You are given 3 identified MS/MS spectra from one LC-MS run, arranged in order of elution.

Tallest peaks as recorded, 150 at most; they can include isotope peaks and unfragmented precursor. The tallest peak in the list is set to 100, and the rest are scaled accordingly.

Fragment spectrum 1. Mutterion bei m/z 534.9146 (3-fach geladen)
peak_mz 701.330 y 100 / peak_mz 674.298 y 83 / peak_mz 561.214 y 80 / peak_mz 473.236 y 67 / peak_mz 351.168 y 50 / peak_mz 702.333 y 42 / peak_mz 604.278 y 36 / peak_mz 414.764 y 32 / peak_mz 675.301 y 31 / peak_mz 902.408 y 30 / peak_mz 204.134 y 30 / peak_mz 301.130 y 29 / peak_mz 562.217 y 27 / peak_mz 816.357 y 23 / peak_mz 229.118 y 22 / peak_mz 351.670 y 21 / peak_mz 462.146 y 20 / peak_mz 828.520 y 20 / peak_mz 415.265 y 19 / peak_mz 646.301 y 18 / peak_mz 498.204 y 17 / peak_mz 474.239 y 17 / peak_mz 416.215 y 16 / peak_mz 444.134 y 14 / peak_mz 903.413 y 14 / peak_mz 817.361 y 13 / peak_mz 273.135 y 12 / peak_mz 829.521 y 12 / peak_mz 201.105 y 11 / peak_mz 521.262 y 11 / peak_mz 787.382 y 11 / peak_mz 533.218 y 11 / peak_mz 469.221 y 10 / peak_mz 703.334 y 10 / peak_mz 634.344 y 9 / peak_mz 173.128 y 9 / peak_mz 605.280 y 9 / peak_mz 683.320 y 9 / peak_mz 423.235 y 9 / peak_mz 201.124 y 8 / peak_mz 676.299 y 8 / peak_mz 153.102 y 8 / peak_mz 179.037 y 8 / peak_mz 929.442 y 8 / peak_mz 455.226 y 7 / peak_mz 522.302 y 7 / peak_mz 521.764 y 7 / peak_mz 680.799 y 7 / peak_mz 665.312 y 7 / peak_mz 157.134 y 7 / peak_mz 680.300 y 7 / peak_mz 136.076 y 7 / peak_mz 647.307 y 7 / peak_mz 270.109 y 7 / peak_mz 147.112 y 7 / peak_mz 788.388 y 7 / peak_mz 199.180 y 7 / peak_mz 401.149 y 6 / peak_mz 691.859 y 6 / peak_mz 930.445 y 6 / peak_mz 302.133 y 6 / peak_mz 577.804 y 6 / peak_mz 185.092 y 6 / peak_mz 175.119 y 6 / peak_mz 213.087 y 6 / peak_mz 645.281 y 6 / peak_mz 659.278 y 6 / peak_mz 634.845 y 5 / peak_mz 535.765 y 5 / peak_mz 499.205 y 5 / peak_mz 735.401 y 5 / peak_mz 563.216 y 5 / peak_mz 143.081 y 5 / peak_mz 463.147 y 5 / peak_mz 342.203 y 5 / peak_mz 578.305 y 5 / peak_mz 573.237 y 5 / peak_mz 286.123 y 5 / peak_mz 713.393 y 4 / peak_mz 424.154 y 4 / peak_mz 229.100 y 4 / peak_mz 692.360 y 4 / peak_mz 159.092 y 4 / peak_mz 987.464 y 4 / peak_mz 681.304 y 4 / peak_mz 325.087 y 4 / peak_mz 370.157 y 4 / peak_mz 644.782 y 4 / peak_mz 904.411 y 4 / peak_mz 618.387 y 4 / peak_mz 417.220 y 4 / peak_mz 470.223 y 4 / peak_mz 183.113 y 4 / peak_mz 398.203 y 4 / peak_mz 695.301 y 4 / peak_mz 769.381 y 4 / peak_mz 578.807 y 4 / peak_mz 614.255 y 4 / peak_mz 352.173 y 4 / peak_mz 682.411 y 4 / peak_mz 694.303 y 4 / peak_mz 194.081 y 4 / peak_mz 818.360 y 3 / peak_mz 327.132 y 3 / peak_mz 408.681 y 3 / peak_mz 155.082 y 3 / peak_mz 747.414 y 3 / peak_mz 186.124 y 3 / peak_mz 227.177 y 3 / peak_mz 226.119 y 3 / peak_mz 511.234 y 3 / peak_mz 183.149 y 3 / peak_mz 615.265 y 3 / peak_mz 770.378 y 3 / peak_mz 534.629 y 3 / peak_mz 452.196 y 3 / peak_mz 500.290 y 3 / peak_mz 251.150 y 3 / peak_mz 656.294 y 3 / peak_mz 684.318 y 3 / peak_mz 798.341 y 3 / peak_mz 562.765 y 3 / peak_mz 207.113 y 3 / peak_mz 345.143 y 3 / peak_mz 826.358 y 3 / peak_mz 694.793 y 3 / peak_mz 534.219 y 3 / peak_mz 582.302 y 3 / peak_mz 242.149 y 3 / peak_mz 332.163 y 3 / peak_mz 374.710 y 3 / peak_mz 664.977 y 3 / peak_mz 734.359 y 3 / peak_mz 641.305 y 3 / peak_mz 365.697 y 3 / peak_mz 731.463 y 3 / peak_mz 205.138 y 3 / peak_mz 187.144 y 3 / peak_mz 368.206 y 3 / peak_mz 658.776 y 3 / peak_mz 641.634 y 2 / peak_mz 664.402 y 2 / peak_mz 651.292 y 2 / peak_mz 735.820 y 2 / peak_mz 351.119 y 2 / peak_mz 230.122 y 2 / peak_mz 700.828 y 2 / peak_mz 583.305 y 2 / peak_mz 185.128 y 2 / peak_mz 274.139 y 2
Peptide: HYC[+58.0055]VILDPMGPDGK
Confidence: highly likely, 90%
Other candidates: nothing close
Source protein: Major vault protein (Mvp, Q9EQK5) | Location: 280-293 | Organism: Mus musculus | Measured neutral mass: 1601.722 Da
Annotated peaks:
- 147.112: y1
- 204.134: y2
- 416.215: y4
- 473.236: y5
- 604.278: y6
- 701.330: y7
- 351.168: y7^2
- 816.357: y8
- 408.681: y8^2
- 929.442: y9
- 301.130: b2
- 462.146: b3
- 561.214: b4
- 674.298: b5
- 787.382: b6
- 902.408: b7
- 186.124: y2-H2O
- 398.203: y4-H2O
- 455.226: y5-H2O
- 683.320: y7-H2O
- 798.341: y8-H2O
- 444.134: b3-H2O
- 656.294: b5-H2O
- 273.135: a2
- 533.218: a4
- 646.301: a5
- 155.082: internal GP
- 185.092: internal DP-CO
- 199.180: internal IL-CO
- 201.105: internal PM-CO
- 201.124: internal LD-CO
- 213.087: internal DP
- 227.177: internal IL
- 229.100: internal PM
- 229.118: internal LD
- 270.109: internal GPD
- 286.123: internal PMG
- 325.087: internal YC[+58.0055]
- 327.132: internal GPDG
- 342.203: internal ILD
- 401.149: internal DPMG
- 424.154: internal YC[+58.0055]V
- 498.204: internal PMGPD
- 136.076: Imm-Y
- 205.138: y2 isotope
- 230.122: internal LD isotope
- 274.139: a2 isotope
- 302.133: b2 isotope
- 351.670: y7^2 isotope
- 352.173: y7^2 2nd isotope
- 417.220: y4 isotope
- 463.147: b3 isotope
- 474.239: y5 isotope
- 499.205: internal PMGPD isotope
- 534.219: a4 isotope
- 562.217: b4 isotope
- 563.216: b4 2nd isotope
- 605.280: y6 isotope
- 647.307: a5 isotope
- 675.301: b5 isotope
- 676.299: b5 2nd isotope
- 684.318: y7-H2O isotope
- 702.333: y7 isotope
- 703.334: y7 2nd isotope
- 788.388: b6 isotope
- 817.361: y8 isotope
- 818.360: y8 2nd isotope
- 903.413: b7 isotope
- 904.411: b7 2nd isotope
- 930.445: y9 isotope

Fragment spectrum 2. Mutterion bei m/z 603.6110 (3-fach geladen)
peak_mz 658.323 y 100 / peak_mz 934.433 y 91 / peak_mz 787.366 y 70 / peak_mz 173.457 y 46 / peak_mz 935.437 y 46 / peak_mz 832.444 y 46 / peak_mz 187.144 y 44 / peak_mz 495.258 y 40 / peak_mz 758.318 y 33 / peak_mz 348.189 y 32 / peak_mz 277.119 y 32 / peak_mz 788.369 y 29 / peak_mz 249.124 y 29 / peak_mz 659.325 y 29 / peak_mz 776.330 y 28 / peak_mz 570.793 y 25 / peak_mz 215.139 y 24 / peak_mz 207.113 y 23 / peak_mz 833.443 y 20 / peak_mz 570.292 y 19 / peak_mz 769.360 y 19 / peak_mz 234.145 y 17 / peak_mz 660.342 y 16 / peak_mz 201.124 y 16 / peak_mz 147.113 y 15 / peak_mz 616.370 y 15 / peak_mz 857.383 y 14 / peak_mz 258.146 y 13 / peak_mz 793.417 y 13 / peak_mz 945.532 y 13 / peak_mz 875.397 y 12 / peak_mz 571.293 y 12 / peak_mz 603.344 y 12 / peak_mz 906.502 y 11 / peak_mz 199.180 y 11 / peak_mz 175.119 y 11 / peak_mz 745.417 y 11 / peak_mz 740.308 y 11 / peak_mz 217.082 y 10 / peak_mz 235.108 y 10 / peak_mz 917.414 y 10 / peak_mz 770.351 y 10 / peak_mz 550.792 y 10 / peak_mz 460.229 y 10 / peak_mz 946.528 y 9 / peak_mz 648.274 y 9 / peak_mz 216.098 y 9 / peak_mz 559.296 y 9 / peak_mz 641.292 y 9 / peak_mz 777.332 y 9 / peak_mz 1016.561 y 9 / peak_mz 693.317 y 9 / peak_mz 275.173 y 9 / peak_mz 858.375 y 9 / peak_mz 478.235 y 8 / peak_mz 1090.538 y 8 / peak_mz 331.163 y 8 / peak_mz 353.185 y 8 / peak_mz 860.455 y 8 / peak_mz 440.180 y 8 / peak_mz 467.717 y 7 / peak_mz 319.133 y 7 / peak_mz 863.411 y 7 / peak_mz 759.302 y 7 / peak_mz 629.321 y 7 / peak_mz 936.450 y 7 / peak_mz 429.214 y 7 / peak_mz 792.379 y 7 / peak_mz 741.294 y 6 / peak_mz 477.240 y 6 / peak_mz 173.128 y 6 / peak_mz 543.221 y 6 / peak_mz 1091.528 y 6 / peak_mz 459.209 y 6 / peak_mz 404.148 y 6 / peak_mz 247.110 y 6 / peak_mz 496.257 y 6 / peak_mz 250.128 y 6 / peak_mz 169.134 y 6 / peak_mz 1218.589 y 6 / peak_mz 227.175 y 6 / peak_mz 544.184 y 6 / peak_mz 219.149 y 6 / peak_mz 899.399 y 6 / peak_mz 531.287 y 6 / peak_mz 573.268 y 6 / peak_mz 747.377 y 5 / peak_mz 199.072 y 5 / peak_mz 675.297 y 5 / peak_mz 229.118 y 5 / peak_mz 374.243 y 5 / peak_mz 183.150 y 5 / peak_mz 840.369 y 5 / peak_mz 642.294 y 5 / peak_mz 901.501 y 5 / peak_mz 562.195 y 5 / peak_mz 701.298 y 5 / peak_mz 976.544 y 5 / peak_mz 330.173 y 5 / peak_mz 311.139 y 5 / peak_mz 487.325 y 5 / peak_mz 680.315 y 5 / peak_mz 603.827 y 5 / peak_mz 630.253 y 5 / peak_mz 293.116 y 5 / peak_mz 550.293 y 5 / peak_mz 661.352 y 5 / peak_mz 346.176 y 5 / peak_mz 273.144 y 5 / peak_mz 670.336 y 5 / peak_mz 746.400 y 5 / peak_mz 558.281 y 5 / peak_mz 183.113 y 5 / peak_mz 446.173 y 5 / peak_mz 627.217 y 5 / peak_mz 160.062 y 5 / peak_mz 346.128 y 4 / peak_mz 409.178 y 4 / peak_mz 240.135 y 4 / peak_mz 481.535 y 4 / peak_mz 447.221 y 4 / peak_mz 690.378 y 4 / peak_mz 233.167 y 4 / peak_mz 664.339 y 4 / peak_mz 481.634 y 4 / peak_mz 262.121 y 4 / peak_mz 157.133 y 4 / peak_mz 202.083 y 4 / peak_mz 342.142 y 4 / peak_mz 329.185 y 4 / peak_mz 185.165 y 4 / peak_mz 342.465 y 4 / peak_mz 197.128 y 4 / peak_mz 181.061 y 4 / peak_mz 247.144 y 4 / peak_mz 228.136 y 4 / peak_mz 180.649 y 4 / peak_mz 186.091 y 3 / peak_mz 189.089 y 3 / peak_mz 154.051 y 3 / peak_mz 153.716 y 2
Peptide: TLSQC[+58.0055]GAGVFEYFNSK
Confidence: highly likely, 90%
Other candidates: nothing close
Source protein: Protein mono-ADP-ribosyltransferase PARP4 (Parp4, E9PYK3) | Location: 1008-1023 | Organism: Mus musculus | Measured neutral mass: 1807.811 Da
Annotated peaks:
- 147.113: y1
- 234.145: y2
- 348.189: y3
- 495.258: y4
- 658.323: y5
- 787.366: y6
- 934.433: y7
- 467.717: y7^2
- 1090.538: y9
- 1218.589: y11
- 215.139: b2
- 648.274: b6
- 776.330: b8
- 875.397: b9
- 330.173: y3-H2O
- 331.163: y3-NH3
- 477.240: y4-H2O
- 478.235: y4-NH3
- 641.292: y5-NH3
- 769.360: y6-H2O
- 770.351: y6-NH3
- 917.414: y7-NH3
- 459.209: y7-NH3^2
- 197.128: b2-H2O
- 630.253: b6-H2O
- 701.298: b7-H2O
- 758.318: b8-H2O
- 759.302: b8-NH3
- 857.383: b9-H2O
- 858.375: b9-NH3
- 187.144: a2
- 173.128: internal LS-CO
- 183.113: internal LS-H2O
- 186.091: internal GAG
- 201.124: internal LS
- 202.083: internal NS
- 216.098: internal SQ
- 219.149: internal VF-CO
- 228.136: internal AGV
- 247.144: internal VF
- 249.124: internal FE-CO
- 262.121: internal FN
- 277.119: internal FE
- 293.116: internal EY
- 311.139: internal YF
- 329.185: internal LSQ
- 440.180: internal FEY
- 250.128: internal FE-CO isotope
- 496.257: y4 isotope
- 642.294: y5-NH3 isotope
- 659.325: y5 isotope
- 777.332: b8 isotope
- 788.369: y6 isotope
- 935.437: y7 isotope
- 936.450: y7 2nd isotope
- 1091.528: y9 isotope

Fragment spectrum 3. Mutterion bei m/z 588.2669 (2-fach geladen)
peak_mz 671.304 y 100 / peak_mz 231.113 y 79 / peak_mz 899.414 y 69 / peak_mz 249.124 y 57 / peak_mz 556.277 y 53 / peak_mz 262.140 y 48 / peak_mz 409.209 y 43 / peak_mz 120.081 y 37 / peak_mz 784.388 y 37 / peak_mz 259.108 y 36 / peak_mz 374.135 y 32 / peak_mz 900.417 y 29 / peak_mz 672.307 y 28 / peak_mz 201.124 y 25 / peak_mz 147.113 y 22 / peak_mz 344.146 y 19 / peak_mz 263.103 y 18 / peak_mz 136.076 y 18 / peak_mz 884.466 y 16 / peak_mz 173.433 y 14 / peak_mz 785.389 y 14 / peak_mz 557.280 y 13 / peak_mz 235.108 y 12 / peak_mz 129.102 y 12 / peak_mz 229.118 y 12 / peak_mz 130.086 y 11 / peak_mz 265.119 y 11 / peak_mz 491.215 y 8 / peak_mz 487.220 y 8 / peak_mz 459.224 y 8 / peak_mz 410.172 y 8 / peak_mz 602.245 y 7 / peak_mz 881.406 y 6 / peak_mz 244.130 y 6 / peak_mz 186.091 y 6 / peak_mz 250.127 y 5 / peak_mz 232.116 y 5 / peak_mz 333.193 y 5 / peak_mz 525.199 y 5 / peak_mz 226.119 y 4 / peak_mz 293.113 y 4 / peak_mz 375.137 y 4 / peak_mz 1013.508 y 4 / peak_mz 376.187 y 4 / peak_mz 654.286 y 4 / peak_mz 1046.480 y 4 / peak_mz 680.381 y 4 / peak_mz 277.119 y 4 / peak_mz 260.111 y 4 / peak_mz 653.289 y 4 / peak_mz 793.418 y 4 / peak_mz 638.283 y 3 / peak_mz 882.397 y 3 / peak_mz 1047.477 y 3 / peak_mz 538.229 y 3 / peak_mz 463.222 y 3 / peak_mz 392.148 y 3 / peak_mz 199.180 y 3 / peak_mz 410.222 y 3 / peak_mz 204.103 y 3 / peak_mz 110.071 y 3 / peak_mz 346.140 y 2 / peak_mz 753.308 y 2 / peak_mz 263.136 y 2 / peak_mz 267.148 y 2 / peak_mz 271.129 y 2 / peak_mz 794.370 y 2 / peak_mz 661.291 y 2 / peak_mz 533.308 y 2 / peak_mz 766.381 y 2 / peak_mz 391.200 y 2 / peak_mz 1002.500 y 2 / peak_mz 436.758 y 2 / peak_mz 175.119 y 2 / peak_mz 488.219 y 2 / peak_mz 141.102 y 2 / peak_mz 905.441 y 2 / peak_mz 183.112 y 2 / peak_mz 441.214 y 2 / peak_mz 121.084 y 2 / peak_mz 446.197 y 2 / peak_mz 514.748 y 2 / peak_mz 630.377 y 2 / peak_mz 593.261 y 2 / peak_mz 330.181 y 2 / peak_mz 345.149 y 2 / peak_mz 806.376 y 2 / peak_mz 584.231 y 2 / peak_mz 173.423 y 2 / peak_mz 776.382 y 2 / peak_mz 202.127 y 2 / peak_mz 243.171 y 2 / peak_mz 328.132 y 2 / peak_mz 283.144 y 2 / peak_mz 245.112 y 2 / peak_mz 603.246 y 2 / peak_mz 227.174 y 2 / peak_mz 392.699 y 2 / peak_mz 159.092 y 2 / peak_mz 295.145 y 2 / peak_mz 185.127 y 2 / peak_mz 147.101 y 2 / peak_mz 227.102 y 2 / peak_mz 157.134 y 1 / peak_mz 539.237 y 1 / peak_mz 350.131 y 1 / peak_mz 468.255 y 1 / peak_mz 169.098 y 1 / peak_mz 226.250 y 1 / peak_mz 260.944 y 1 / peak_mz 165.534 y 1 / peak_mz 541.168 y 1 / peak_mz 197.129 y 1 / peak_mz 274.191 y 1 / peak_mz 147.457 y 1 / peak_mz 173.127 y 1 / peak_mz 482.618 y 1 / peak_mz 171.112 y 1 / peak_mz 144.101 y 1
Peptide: EFDLDFFDK
Confidence: almost certain, 99%
Other candidates: nothing close
Mass error: +0.8 ppm | Measured neutral mass: 1174.519 Da
Annotated peaks:
- 147.113: y1
- 262.140: y2
- 409.209: y3
- 556.277: y4
- 671.304: y5
- 784.388: y6
- 392.699: y6^2
- 899.414: y7
- 1046.480: y8
- 277.119: b2
- 392.148: b3
- 129.102: y1-H2O
- 130.086: y1-NH3
- 244.130: y2-H2O
- 245.112: y2-NH3
- 391.200: y3-H2O
- 653.289: y5-H2O
- 766.381: y6-H2O
- 881.406: y7-H2O
- 882.397: y7-NH3
- 259.108: b2-H2O
- 374.135: b3-H2O
- 487.220: b4-H2O
- 602.245: b5-H2O
- 249.124: a2
- 201.124: internal DL-CO
- 229.118: internal DL
- 235.108: internal FD-CO
- 263.103: internal FD
- 267.148: internal FF-CO
- 295.145: internal FF
- 344.146: internal DLD
- 376.187: internal FDL
- 410.172: internal DFF
- 491.215: internal FDLD
- 525.199: internal DFFD
- 120.081: Imm-F
- 121.084: Imm-F isotope
- 202.127: internal DL-CO isotope
- 250.127: a2 isotope
- 260.111: b2-H2O isotope
- 345.149: internal DLD isotope
- 375.137: b3-H2O isotope
- 488.219: b4-H2O isotope
- 557.280: y4 isotope
- 603.246: b5-H2O isotope
- 672.307: y5 isotope
- 785.389: y6 isotope
- 900.417: y7 isotope
- 1047.477: y8 isotope

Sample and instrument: In terms of species, the sample is from Mus musculus. Conditions of this sample: material: placental extracellular vesicles; time: embryonic day 10.5; extract: size exclusion chromatography EVs, gel band. The enzyme used for digestion was trypsin. Data were collected on Orbitrap Fusion.